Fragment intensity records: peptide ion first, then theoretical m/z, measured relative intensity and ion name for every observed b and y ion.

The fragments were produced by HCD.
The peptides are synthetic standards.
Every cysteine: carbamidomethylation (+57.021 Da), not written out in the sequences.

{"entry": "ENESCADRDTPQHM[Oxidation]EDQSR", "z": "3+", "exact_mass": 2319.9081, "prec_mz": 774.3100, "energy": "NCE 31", "mz": [244.093, 390.210, 459.690, 572.246, 622.770, 634.279, 758.334, 770.808, 781.315, 851.366, 918.373, 931.381, 966.360, 974.897, 1039.419, 1077.390, 1178.438, 1403.549], "ab": [36, 52, 47, 62, 100, 21, 33, 24, 43, 20, 42, 32, 16, 63, 43, 52, 25, 23], "ann": ["b2", "y3", "y7^2", "y9^2", "y10^2", "y5", "y12^2", "b13^2", "y6", "y14^2", "y7", "y15^2", "b16^2", "y16^2", "y17^2", "b9", "b10", "b12"]}

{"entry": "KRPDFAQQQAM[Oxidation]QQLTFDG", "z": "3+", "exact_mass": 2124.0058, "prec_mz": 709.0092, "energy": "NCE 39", "mz": [191.066, 285.203, 338.135, 486.257, 497.283, 550.286, 585.804, 644.352, 659.322, 715.389, 723.351, 787.381, 843.447, 971.506, 1099.564], "ab": [100, 56, 25, 66, 90, 39, 29, 30, 36, 32, 45, 42, 58, 55, 47], "ann": ["y2", "b2", "y3", "b8^2", "b4", "b9^2", "b10^2", "b5", "b11^2", "b6", "b12^2", "b13^2", "b7", "b8", "b9"]}

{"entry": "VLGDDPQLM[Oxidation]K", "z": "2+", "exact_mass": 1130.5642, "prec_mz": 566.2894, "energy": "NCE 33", "mz": [147.113, 213.160, 270.181, 294.148, 316.675, 374.189, 385.208, 407.232, 460.213, 500.235, 516.755, 535.291, 632.344, 725.346, 747.371, 862.398, 919.419, 1032.503], "ab": [7, 39, 5, 21, 4, 1, 2, 21, 1, 3, 9, 3, 100, 1, 16, 9, 99, 15], "ann": ["y1", "b2", "b3", "y2", "y5^2", "y6^2", "b4", "y3", "y8^2", "b5", "y9^2", "y4", "y5", "b7", "y6", "y7", "y8", "y9"]}

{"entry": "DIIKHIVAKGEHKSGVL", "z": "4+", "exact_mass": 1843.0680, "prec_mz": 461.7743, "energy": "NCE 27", "mz": [132.102, 229.118, 304.182, 320.692, 342.202, 360.724, 413.247, 458.933, 477.772, 501.632, 513.291, 538.642, 539.326, 562.825, 571.665, 577.021, 607.356, 619.367, 687.896, 720.440, 826.442], "ab": [60, 16, 4, 3, 3, 5, 15, 22, 4, 19, 21, 8, 100, 36, 61, 4, 12, 12, 22, 4, 3], "ann": ["y1", "b2", "b5^2", "y6^2", "b3", "b6^2", "y12^3", "y13^3", "y9^2", "y14^3", "y10^2", "b15^3", "y15^3", "y11^2", "b16^3", "y16^3", "b5", "y12^2", "y13^2", "b6", "y8"]}

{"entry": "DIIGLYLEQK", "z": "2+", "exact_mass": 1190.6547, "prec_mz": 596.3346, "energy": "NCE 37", "mz": [147.113, 229.118, 275.171, 342.202, 397.226, 399.224, 404.214, 512.308, 517.298, 680.361, 793.445, 850.467, 963.551], "ab": [11, 89, 37, 7, 1, 16, 26, 1, 39, 47, 17, 100, 32], "ann": ["y1", "b2", "y2", "b3", "y6^2", "b4", "y3", "b5", "y4", "y5", "y6", "y7", "y8"]}

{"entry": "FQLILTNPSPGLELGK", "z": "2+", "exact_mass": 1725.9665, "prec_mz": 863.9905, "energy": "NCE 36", "mz": [147.113, 204.134, 276.134, 317.218, 389.218, 446.261, 502.302, 559.345, 615.386, 616.366, 713.419, 800.451, 897.504, 1011.547, 1112.595, 1225.679, 1338.763, 1451.847], "ab": [3, 8, 100, 8, 48, 8, 6, 3, 1, 3, 62, 9, 38, 6, 7, 7, 2, 2], "ann": ["y1", "y2", "b2", "y3", "b3", "y4", "b4", "y5", "b5", "y6", "y7", "y8", "y9", "y10", "y11", "y12", "y13", "y14"]}

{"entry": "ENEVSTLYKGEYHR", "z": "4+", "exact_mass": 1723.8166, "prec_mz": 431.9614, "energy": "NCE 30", "mz": [156.593, 175.119, 238.124, 244.093, 312.178, 318.159, 331.156, 355.854, 373.135, 389.537, 395.204, 418.547, 475.241, 476.735, 533.277, 583.801, 604.284, 627.317, 661.305, 676.852, 789.400, 952.464, 1065.548], "ab": [2, 27, 14, 8, 14, 2, 7, 5, 5, 8, 55, 14, 19, 74, 69, 27, 8, 57, 100, 2, 33, 14, 2], "ann": ["y2^2", "y1", "y3^2", "b2", "y2", "y7^3", "y5^2", "y8^3", "b3", "y9^3", "y6^2", "y10^3", "y3", "y7^2", "y8^2", "y9^2", "y4", "y10^2", "y5", "y11^2", "y6", "y7", "y8"]}

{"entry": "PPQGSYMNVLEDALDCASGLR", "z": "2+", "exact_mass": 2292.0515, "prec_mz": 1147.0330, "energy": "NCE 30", "mz": [175.119, 323.171, 345.224, 380.193, 432.257, 467.225, 630.288, 663.324, 761.329, 778.351, 875.372, 891.435, 962.472, 974.440, 1049.980, 1077.499, 1087.524, 1098.507, 1206.542, 1216.567, 1319.626, 1331.594, 1418.694, 1532.737, 1630.742, 1663.778, 1826.841, 1970.895], "ab": [23, 25, 5, 13, 6, 15, 14, 81, 25, 26, 19, 14, 89, 34, 6, 32, 14, 100, 44, 18, 70, 29, 24, 33, 13, 18, 6, 7], "ann": ["y1", "b3", "y3", "b4", "y4", "b5", "b6", "y6", "b7", "y7", "b8", "y8", "y9", "b9", "y19^2", "y10", "b10", "y20^2", "y11", "b11", "y12", "b12", "y13", "y14", "b15", "y15", "y16", "y18"]}

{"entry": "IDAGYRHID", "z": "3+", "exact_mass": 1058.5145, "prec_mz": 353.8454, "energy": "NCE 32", "mz": [134.045, 229.118, 247.129, 352.180, 380.690, 384.188, 407.204, 416.209, 473.723, 520.240, 540.289, 703.352, 760.374], "ab": [18, 8, 19, 9, 18, 20, 9, 24, 17, 8, 24, 16, 100], "ann": ["y1", "b2", "y2", "y5^2", "y6^2", "y3", "b7^2", "y7^2", "y8^2", "b5", "y4", "y5", "y6"]}

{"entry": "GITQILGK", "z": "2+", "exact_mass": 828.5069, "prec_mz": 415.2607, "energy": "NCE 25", "mz": [147.113, 171.113, 204.134, 272.160, 279.684, 317.218, 330.208, 386.750, 400.219, 430.302, 513.303, 558.361, 626.387, 659.409, 683.409], "ab": [4, 25, 20, 4, 1, 15, 18, 1, 2, 18, 4, 12, 1, 100, 1], "ann": ["y1", "b2", "y2", "b3", "y5^2", "y3", "y6^2", "y7^2", "b4", "y4", "b5", "y5", "b6", "y6", "b7"]}

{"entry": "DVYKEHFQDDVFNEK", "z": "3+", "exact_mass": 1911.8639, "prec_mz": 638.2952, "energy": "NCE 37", "mz": [147.113, 215.103, 276.155, 378.166, 386.685, 390.198, 460.219, 506.261, 524.248, 537.267, 571.262, 581.762, 635.304, 636.335, 639.275, 639.791, 688.810, 704.312, 751.362, 762.344, 768.360, 772.362, 849.892, 866.389, 919.431, 994.448, 1141.516, 1162.516, 1277.543, 1278.575, 1376.612, 1407.618], "ab": [84, 89, 55, 12, 17, 99, 4, 3, 18, 100, 4, 32, 24, 50, 62, 77, 7, 12, 32, 1, 24, 37, 25, 49, 11, 25, 34, 21, 9, 18, 4, 9], "ann": ["y1", "b2", "y2", "b3", "b6^2", "y3", "b7^2", "b4", "b8^2", "y4", "y9^2", "b9^2", "b5", "y5", "b10^2", "y10^2", "b11^2", "y11^2", "y6", "b12^2", "y12^2", "b6", "y13^2", "y7", "b7", "y8", "y9", "b9", "b10", "y10", "b11", "y11"]}